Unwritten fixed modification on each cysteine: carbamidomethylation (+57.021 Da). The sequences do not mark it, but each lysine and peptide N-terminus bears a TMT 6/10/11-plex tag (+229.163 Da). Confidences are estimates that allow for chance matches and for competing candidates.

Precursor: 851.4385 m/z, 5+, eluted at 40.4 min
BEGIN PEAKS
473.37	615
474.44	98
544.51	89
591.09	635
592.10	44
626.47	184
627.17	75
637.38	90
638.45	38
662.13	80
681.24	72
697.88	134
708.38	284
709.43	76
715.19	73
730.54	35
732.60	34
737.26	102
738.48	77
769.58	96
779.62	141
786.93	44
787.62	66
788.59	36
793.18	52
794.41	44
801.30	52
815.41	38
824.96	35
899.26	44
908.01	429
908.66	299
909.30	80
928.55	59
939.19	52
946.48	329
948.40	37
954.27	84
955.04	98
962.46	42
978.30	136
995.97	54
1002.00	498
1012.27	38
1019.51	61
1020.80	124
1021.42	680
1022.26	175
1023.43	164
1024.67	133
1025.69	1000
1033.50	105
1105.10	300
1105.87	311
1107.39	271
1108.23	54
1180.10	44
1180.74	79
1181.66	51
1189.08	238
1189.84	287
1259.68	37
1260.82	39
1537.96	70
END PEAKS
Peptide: AEPEKSEGAAEEQPEPAPAPEQEAAAPGPAAGGEAPK 0.90
Calculated mass: 4252.1380 Da | Mass error: +4.2 ppm | Intensity explained: 42% | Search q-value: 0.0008 | Source protein: Brain acid soluble protein 1 (Basp1, Q91XV3) | Residues: 87-123 | Taxon: Mus musculus | Residues whose order the peaks leave open: A1-E11, E12-Q13, P14-E15, P16-A17, P18-A19, P20-E23, P27-A31, G33-E34, P36-K37
Matched peaks: 473.37 y2; 474.44 y2 iso1; 544.51 y3; 591.09 y11 2+; 626.47 y12 2+; 697.88 y14 2+; 730.54 y5; 779.62 b11 2+; 787.62 y6; 788.59 y6 iso1; 908.01 b13 2+; 939.19 y18 2+; 1021.42 b15 2+; 1105.10 b17 2+; 1107.39 y22 2+; 1180.10 b19-H2O 2+; 1180.74 y11; 1181.66 y11 iso1; 1189.08 b19 2+

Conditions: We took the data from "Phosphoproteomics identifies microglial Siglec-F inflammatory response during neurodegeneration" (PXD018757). Source species: Mus musculus. The sample: method: TMT labelled, phosphopeptide enrichment, LC-MS/MS. Digest: trypsin. Fragmentation was done with CID. Fragment masses are of low resolution, good to about 0.5 m/z.